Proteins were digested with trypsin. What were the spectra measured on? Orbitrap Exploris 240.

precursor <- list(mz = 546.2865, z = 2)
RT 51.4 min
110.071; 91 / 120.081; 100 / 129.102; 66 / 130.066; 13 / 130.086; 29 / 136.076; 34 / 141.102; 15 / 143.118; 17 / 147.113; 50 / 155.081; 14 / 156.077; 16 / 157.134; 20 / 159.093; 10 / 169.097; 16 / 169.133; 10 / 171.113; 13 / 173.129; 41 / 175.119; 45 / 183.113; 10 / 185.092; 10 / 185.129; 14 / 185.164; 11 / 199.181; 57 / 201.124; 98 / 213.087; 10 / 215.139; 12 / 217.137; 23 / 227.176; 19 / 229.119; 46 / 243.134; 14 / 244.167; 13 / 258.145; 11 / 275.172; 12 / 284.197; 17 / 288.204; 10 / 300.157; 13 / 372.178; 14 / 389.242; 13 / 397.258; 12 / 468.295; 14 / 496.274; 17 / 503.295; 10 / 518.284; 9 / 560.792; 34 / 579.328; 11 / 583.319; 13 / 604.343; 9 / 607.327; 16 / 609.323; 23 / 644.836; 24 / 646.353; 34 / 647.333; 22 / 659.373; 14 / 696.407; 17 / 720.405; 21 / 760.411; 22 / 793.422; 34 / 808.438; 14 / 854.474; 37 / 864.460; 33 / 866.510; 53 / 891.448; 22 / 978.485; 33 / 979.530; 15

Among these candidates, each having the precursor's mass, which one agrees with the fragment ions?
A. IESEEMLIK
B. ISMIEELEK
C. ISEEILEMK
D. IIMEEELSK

Answer: B
b and y ions with a match: 3 for A, 8 for B, 4 for C and 3 for D.

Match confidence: 0.99
Annotation: 201.12: b2 | 129.10: y1-H2O | 147.11: y1 | 173.13: a2 | 978.49: y8 | 130.09: y1-NH3 | 760.41: y6 | 891.45: y7 | 647.33: y5 | 372.18: internal IEE | 389.24: y3 | 258.15: y2-H2O | 183.11: b2-H2O | 518.28: y4
Probable second peptide in the scan: ILGLLDAHLK/2 at m/z 546.84, with 227.18: b2 | 284.20: b3 | 397.26: y3 | 468.30: y4 | 583.32: y5 | 696.41: y6 | 866.51: y8